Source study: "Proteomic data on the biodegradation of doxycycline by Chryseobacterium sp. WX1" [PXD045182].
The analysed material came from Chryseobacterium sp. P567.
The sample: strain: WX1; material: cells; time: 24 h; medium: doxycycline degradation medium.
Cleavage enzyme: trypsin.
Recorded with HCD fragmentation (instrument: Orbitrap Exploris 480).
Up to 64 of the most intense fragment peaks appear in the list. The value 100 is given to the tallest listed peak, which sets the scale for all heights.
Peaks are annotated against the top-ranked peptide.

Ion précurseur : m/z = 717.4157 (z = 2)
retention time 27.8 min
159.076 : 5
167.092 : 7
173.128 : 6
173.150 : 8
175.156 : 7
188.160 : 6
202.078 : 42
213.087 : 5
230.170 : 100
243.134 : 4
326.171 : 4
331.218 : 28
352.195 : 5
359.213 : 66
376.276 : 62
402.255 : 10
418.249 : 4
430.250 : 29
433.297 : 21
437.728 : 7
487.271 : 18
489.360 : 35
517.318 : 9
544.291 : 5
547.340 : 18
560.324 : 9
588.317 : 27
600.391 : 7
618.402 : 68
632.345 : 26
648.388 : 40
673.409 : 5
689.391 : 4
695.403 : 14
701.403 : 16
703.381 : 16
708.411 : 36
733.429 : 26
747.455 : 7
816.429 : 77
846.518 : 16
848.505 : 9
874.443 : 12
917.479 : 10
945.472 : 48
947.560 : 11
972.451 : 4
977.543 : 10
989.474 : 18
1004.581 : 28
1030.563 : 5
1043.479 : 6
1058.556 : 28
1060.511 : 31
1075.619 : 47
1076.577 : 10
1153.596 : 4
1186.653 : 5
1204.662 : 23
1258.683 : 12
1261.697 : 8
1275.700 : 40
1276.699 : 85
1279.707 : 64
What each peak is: 159.08 int GT | 230.17 whole tag | 243.13 int EL | 331.22 a1 | 359.21 b1 | 376.28 y1 | 402.26 a2 | 430.25 b2 | 487.27 b3 | 489.36 y2 | 560.32 a4 | 588.32 b4 | 600.39 y3-H2O | 618.40 y3 | 673.41 a5 | 701.40 b5 | 708.41 precursor-H2O++ | 733.43 y4 | 816.43 b6 | 846.52 y5 | 917.48 a7 | 945.47 b7 | 947.56 y6 | 1004.58 y7 | 1030.56 a8 | 1058.56 b8 | 1075.62 y8
Interpretation: (tmt)-EAGTLDELK(tmt)
Assignment confidence: very high
Theoretical neutral mass: 1432.8179 Da
Share of listed intensity explained: 58%
Backbone bonds with an ion: 8 of 8
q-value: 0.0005
Precursor neutral mass: 1432.817 Da
Stretches of unproven order: none